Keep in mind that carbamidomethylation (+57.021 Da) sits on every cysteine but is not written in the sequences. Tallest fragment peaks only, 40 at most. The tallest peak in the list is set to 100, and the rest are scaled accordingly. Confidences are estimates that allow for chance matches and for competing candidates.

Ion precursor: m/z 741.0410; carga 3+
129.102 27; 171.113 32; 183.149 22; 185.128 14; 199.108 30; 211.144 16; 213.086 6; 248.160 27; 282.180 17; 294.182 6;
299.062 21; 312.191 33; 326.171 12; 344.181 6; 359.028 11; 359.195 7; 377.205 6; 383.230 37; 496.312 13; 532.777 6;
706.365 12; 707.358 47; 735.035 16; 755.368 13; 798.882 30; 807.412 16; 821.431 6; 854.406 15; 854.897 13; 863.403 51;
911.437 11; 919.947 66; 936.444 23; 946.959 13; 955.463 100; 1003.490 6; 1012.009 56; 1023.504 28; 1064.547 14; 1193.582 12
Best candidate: TPLALESTNTEKETSLEETK [99%]
Modified residues: none | Molecular formula: C93H157N23O39 | Calculated mass: 2220.1009 Da | Mass error: +0.1 ppm | Matched intensity: 90% | Cleavages seen: 14 of 19 | Organism: Homo sapiens | Precursor neutral mass: 2220.101 Da
Peak labels:
129.102 27 <y1-H2O>; 171.113 32 <a2>; 183.149 22 <internal PL-CO>; 185.128 14 <internal LA>; 199.108 30 <b2>; 211.144 16 <internal PL>; 213.086 6 <?>; 248.160 27 <y2>; 282.180 17 <internal PLA>; 294.182 6 <b3-H2O>;
299.062 21 <?>; 312.191 33 <b3>; 326.171 12 <?>; 344.181 6 <?>; 359.028 11 <?>; 359.195 7 <y3-H2O>; 377.205 6 <y3>; 383.230 37 <b4>; 496.312 13 <b5>; 532.777 6 <y9^2+>;
706.365 12 <y6>; 707.358 47 <y19^3+>; 735.035 16 <precursor-H2O^3+>; 755.368 13 <y13^2+>; 798.882 30 <y14^2+>; 807.412 16 <y7>; 821.431 6 <?>; 854.406 15 <y15-H2O^2+>; 854.897 13 <y15-NH3^2+>; 863.403 51 <y15^2+>;
911.437 11 <y16-NH3^2+>; 919.947 66 <y16^2+>; 936.444 23 <y8>; 946.959 13 <y17-NH3^2+>; 955.463 100 <y17^2+>; 1003.490 6 <y18-NH3^2+>; 1012.009 56 <y18^2+>; 1023.504 28 <?>; 1064.547 14 <y9>; 1193.582 12 <y10>

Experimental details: Organism(s): Homo sapiens. MS/MS fragmentation: HCD.